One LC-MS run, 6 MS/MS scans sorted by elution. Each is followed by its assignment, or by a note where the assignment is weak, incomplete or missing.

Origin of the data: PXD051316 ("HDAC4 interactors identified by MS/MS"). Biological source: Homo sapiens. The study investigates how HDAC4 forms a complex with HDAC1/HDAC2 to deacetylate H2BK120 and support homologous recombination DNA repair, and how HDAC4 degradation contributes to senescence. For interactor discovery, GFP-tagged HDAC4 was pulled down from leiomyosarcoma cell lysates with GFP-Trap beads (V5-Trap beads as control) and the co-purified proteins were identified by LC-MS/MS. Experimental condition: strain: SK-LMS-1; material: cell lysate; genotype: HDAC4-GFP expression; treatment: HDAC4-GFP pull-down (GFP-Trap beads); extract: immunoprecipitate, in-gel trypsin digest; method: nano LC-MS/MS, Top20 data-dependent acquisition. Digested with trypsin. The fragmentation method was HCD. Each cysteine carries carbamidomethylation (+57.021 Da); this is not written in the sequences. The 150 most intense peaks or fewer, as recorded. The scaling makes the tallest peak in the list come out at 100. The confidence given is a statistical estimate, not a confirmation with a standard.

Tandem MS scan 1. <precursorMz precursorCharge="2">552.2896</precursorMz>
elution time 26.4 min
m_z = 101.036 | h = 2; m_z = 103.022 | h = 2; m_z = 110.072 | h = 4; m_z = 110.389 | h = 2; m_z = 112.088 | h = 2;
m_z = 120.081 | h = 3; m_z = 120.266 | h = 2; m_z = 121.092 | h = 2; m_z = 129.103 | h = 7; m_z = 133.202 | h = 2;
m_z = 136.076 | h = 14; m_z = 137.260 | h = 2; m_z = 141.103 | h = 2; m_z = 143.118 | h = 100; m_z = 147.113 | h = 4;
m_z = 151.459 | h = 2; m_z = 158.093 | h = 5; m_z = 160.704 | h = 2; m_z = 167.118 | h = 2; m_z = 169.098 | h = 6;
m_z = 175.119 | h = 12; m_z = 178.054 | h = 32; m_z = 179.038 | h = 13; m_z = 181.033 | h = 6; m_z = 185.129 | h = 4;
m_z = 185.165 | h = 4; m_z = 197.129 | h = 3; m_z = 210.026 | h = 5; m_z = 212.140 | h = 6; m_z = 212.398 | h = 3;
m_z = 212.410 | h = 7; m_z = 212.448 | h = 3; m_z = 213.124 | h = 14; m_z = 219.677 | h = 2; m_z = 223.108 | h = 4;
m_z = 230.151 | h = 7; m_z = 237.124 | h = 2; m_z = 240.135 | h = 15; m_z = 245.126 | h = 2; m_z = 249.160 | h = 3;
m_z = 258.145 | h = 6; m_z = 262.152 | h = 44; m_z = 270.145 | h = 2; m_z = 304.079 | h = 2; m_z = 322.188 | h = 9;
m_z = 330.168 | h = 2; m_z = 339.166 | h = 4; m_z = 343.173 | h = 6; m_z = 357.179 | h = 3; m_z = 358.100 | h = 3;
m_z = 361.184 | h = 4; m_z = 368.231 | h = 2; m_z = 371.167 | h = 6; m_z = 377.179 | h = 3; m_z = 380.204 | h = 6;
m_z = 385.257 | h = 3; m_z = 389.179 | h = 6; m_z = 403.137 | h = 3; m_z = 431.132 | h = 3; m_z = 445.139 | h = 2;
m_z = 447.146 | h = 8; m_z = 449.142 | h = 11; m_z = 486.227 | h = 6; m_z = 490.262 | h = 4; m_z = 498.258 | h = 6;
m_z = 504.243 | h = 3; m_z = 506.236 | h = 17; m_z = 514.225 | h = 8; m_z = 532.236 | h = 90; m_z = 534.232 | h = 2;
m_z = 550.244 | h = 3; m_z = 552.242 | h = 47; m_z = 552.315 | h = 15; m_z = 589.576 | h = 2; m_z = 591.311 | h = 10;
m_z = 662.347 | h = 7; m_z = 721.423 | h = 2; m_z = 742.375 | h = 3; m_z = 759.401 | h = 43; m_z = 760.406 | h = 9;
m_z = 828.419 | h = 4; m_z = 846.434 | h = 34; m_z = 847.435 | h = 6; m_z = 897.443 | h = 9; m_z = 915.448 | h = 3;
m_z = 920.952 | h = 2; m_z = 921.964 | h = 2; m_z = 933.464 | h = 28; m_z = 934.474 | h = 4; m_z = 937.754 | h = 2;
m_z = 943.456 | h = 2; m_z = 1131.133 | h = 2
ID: KELENLDSR
Confidence: 75%
Competing matches: none in contention
Marked peaks: R-17 immonium at 112.088, y1-17 at 158.093, y1 at 175.119, a2 at 230.151, y4-17^2 at 237.124, b2-18 at 240.135, y2-17 at 245.126, b2 at 258.145, y2 at 262.152, y3 at 377.179, y4 at 490.262, y7-18 at 828.419, y7 at 846.434, y7 iso1 at 847.435

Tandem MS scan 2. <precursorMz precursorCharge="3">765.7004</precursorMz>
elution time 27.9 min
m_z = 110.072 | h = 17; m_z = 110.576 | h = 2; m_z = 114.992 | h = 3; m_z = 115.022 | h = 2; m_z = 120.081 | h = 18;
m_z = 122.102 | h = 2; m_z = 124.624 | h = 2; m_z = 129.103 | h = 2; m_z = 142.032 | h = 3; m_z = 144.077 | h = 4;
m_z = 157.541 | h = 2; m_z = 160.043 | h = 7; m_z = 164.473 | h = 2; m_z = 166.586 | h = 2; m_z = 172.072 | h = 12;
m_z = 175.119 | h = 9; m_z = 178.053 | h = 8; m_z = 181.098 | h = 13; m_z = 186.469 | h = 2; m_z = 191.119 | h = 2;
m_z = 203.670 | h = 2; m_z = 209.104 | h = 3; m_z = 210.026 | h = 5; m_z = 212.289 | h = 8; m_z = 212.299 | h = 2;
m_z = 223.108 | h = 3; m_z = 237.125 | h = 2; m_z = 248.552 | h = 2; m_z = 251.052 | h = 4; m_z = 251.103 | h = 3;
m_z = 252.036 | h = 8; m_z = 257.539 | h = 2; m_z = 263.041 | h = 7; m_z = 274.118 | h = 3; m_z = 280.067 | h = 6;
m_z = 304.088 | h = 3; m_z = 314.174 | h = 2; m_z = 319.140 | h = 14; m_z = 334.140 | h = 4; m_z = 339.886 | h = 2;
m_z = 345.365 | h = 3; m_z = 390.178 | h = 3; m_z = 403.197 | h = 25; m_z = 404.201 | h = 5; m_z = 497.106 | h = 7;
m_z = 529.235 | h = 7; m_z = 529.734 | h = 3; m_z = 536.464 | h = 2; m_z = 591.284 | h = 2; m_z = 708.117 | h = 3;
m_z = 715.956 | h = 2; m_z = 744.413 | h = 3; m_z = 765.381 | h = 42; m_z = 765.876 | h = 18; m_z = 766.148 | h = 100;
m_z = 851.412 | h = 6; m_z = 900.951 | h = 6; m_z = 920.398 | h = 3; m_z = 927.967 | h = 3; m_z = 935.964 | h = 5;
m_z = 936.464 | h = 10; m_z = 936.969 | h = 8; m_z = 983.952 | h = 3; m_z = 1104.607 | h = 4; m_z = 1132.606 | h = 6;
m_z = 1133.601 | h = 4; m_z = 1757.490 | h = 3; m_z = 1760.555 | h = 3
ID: unknown

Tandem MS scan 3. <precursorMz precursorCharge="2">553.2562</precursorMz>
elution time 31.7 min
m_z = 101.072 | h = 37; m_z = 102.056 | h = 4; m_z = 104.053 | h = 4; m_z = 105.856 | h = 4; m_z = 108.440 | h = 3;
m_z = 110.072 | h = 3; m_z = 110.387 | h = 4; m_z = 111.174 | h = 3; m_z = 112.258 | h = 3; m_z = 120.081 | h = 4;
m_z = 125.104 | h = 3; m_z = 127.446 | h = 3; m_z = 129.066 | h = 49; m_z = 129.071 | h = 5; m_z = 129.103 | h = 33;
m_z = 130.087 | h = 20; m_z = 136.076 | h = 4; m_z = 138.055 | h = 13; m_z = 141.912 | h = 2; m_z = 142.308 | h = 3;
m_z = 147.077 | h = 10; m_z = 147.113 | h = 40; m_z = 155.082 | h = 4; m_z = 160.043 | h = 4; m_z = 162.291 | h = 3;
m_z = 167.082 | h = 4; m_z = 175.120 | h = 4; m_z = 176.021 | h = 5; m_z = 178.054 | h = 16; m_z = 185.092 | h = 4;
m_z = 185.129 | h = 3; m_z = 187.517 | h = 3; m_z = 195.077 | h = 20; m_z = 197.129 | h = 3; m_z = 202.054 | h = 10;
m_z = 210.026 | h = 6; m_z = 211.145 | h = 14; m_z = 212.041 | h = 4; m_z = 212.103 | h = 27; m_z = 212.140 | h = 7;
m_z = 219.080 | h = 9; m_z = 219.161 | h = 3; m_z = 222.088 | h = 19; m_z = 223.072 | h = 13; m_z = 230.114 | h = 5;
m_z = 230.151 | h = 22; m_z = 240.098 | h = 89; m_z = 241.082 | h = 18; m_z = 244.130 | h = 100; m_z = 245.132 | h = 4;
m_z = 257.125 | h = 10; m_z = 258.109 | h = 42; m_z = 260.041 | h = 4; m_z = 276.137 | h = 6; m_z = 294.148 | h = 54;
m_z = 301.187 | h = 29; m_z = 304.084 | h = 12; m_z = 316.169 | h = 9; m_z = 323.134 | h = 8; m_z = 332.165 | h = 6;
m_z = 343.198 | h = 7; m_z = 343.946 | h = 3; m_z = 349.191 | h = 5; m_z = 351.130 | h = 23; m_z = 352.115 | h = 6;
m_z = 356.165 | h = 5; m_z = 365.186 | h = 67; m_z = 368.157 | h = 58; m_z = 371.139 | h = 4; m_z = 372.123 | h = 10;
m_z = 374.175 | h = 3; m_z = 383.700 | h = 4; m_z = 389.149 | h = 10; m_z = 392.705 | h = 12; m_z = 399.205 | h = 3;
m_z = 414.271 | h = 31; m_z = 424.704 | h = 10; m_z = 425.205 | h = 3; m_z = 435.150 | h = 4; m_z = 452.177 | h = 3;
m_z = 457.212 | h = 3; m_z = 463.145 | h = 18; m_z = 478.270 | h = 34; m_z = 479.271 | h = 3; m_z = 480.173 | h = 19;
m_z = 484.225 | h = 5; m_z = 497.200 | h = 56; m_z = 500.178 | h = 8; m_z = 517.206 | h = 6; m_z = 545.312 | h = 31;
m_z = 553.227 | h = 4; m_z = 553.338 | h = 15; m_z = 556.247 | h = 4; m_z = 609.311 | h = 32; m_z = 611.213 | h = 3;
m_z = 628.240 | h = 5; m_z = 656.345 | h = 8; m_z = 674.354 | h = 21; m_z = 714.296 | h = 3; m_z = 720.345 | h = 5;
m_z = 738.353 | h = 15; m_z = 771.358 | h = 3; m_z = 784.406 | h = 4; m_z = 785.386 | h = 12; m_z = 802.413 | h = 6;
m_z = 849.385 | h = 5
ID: (-17.03)-QQQEMLAM(+15.99)K
Confidence: 99%
Competing matches: none in contention
Marked peaks: Q immonium at 101.072, E immonium at 102.056, M immonium at 104.053, y1-18 at 129.103, y1-17 at 130.087, y1 at 147.113, internal-LA at 185.129, a2 at 212.103, internal-AM(+15.99) at 219.080, b2-18 at 222.088, b2-17 at 223.072, internal-QE-28 at 230.114, y2-64 at 230.151, b2 at 240.098, internal-ML at 245.132, internal-QQ at 257.125, internal-QE at 258.109, y2-18 at 276.137, y2 at 294.148, y3-64 at 301.187, internal-MLA at 316.169, internal-LAM(+15.99) at 332.165, b3-17 at 351.130, internal-EML-18 at 356.165, y3 at 365.186, b3 at 368.157, internal-QEM-18 at 371.139, internal-EML at 374.175, internal-QEM at 389.149, y4-64 at 414.271, y7-18^2 at 424.704, y7-18^2 iso1 at 425.205, y4 at 478.270, y4 iso1 at 479.271, b4-17 at 480.173, b4 at 497.200, internal-QQEM at 517.206, y5-64 at 545.312, y5 at 609.311, b5-17 at 611.213, b5 at 628.240, y6-64 at 674.354, y6-18 at 720.345, y6 at 738.353, y7-64 at 802.413, y7-17 at 849.385

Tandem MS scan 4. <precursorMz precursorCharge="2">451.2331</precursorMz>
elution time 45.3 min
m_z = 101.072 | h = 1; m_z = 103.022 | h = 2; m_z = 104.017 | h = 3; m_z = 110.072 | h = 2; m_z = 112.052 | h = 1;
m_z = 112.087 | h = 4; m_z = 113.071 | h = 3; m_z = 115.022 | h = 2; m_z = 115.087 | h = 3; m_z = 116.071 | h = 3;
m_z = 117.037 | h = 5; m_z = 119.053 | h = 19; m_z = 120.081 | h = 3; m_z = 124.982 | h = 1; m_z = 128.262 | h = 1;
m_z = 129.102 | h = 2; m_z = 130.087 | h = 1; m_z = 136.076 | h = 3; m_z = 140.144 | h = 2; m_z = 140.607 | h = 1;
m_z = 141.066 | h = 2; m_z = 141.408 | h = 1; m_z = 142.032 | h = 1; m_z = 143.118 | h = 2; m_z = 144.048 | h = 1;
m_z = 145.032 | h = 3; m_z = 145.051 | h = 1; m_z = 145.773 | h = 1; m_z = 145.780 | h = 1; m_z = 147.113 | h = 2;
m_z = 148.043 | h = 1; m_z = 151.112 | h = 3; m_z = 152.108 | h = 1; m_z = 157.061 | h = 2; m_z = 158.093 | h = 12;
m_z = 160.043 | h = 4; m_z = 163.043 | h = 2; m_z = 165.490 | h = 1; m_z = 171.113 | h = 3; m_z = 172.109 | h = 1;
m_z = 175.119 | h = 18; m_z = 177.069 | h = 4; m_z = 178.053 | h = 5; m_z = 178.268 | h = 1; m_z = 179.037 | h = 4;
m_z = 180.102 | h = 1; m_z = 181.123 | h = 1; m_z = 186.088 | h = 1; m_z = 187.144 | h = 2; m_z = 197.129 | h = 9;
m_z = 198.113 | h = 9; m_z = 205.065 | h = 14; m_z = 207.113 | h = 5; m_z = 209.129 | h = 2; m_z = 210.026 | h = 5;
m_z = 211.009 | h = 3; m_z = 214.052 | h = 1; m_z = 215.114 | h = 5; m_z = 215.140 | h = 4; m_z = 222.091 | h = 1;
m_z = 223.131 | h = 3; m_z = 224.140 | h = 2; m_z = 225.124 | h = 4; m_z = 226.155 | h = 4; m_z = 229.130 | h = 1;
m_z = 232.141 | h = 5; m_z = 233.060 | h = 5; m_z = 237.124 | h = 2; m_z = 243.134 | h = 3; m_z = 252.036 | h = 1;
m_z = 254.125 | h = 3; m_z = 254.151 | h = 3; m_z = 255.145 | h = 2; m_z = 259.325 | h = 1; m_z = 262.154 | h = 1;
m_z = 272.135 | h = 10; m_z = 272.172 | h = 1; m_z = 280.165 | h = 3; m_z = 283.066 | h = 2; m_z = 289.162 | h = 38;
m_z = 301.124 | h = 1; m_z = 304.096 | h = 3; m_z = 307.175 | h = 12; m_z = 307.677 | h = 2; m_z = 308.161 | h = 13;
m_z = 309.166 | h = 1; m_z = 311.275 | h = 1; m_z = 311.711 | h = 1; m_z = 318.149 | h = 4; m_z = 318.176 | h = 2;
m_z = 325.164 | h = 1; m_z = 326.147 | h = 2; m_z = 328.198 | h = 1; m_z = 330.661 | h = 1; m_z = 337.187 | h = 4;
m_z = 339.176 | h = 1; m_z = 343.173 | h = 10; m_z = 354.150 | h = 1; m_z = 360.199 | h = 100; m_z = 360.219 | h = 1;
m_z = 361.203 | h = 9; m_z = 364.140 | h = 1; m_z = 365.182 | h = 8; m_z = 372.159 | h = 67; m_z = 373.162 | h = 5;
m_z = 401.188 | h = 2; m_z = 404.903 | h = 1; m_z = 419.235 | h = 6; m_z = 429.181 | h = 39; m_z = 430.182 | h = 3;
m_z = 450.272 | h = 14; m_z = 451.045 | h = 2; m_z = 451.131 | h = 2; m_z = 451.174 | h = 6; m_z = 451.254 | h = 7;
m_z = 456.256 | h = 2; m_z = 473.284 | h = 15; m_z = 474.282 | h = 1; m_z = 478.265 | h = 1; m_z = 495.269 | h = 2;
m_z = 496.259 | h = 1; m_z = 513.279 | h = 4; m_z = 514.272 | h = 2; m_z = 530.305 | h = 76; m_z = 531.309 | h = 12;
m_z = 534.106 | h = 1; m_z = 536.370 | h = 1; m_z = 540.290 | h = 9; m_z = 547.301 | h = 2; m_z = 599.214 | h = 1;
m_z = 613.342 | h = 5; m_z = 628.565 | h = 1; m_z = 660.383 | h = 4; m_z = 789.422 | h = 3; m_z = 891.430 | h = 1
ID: (-17.03)-QLM(+15.99)GLAGGR
Confidence: 99%
Competing matches: none in contention
Marked peaks: Q immonium at 101.072, R-17 immonium at 112.087, internal-GL-28 at 143.118, y1-17 at 158.093, internal-GL at 171.113, y1 at 175.119, internal-M(+15.99)G-28 at 177.069, internal-AGG at 186.088, a2 at 197.129, internal-M(+15.99)G at 205.065, b2-18 at 207.113, y2-17 at 215.114, b2 at 225.124, y2 at 232.141, y3-17 at 272.135, y3 at 289.162, y7-64^2 at 307.175, y7-64^2 iso1 at 307.677, b3-64 at 308.161, b3-64 iso1 at 309.166, internal-LM(+15.99)G at 318.149, y7-17^2 at 330.661, y7^2 at 339.176, y4-17 at 343.173, b3-18 at 354.150, y4 at 360.199, y4 iso1 at 361.203, b4-64 at 365.182, b3 at 372.159, b3 iso1 at 373.162, a4 at 401.188, p-64^2 at 419.235, b4 at 429.181, b4 iso1 at 430.182, y5-17 at 456.256, y5 at 473.284, b5-64 at 478.265, y6-17 at 513.279, y6 at 530.305, y6 iso1 at 531.309, y7-64 at 613.342

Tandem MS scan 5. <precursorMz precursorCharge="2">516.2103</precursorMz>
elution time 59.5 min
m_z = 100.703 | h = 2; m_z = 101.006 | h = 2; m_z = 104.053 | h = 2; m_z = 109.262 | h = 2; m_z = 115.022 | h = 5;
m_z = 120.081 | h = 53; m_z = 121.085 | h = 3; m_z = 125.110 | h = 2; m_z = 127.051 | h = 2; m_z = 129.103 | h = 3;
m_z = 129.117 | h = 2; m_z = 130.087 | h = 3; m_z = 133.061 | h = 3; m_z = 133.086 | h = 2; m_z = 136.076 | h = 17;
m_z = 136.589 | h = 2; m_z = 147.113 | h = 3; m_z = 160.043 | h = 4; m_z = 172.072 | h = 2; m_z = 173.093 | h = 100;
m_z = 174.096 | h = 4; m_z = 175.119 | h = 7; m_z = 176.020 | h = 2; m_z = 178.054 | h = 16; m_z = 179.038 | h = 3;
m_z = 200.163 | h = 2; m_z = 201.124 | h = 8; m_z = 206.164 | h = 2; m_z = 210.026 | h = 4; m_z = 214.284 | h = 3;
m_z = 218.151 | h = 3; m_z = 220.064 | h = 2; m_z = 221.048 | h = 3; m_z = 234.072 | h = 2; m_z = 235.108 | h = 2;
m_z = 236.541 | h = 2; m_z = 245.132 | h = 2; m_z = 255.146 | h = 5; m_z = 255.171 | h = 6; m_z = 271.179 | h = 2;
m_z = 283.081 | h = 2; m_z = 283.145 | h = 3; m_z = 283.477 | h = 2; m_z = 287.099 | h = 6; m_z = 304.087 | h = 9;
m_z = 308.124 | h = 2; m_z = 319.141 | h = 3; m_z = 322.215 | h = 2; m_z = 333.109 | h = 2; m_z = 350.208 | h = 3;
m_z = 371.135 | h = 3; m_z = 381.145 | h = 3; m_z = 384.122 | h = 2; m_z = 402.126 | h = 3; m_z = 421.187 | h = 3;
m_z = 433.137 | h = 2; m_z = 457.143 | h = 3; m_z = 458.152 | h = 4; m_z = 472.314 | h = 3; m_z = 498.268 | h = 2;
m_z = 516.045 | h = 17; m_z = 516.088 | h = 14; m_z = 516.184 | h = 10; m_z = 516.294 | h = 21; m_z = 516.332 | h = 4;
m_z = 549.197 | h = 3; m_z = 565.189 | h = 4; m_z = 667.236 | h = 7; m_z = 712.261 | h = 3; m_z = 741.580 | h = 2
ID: unidentified

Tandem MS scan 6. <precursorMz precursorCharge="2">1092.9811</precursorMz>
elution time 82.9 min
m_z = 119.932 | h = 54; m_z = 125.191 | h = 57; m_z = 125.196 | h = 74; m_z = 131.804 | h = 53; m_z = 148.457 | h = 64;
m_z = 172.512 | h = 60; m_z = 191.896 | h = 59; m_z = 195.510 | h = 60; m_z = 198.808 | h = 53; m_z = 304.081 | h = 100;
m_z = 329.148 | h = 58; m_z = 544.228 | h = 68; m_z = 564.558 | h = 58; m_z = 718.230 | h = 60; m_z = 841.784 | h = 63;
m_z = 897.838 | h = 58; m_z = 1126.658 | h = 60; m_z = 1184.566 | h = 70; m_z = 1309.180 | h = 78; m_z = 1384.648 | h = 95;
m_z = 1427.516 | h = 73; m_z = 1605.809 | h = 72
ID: unknown